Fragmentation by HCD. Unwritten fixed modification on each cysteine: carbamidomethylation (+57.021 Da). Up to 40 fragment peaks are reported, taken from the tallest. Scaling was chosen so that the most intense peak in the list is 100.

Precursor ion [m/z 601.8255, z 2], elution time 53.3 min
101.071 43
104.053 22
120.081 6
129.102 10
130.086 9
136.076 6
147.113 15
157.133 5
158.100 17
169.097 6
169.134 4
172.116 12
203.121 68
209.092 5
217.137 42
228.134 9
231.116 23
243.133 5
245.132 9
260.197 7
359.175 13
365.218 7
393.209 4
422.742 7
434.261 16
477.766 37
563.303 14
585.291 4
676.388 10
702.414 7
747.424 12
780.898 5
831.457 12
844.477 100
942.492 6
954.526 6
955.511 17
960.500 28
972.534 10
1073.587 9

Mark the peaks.
101.071 [imm Q]; 104.053 [imm M]; 129.102 [y1-H2O]; 130.086 [y1-NH3]; 147.113 [y1]; 169.097 [internal PA]; 203.121 [a2]; 228.134 [internal VQ]; 231.116 [b2]; 243.133 [internal LE]; 260.197 [y2]; 359.175 [b3]; 422.742 [y8++]; 434.261 [y4]; 477.766 [y9-H2O++]; 563.303 [y5]; 585.291 [internal PALESS]; 676.388 [y6]; 747.424 [y7]; 844.477 [y8]; 954.526 [y9-H2O]; 955.511 [y9-NH3]; 972.534 [y9]

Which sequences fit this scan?
MVQPALESSLK (99%)

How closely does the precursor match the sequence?
The calculated value is m/z 601.8261, and the resulting error is -1.0 ppm.